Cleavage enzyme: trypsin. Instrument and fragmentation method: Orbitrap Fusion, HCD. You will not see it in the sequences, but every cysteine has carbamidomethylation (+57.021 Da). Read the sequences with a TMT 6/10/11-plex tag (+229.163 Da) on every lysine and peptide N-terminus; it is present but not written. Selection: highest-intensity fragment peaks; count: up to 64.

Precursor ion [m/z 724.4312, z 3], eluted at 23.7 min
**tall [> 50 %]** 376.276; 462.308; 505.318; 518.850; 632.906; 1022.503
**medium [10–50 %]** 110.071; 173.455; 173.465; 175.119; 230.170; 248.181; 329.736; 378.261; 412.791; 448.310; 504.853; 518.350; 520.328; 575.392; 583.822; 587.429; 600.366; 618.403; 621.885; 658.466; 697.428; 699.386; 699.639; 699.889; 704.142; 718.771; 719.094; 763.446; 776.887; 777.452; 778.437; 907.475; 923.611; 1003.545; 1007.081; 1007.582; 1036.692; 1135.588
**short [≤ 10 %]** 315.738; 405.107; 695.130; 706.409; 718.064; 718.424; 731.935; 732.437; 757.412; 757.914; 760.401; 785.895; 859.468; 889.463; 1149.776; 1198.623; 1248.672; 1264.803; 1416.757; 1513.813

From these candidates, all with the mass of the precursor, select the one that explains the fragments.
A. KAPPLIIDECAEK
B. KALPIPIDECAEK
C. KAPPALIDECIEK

C. Count the b and y ions that match: 9 for A, 7 for B and 24 for C.

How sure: very high, 99%
Annotation: 518.850 b6(2+) | 632.906 b8(2+) | 1022.503 y6 | 462.308 b5(2+) | 505.318 y2 | 376.276 y1 | 230.170 tag ion | 778.437 y4 | 697.428 b9(2+) | 907.475 y5 | 618.403 y3 | 575.392 b7(2+) | 658.466 b2 | 1135.588 y7 | 329.736 b2(2+) | 1036.692 b6 | 923.611 b5 | 587.429 b1 | 378.261 b3(2+) | 1416.757 y10 | 1248.672 y8 | 1149.776 b7 | 757.914 y11(2+)+i | 1513.813 y11 | 718.424 prec-H2O(3+) | 757.412 y11(2+) | 1264.803 b8 | 889.463 y5-H2O | 405.107 internal-DEC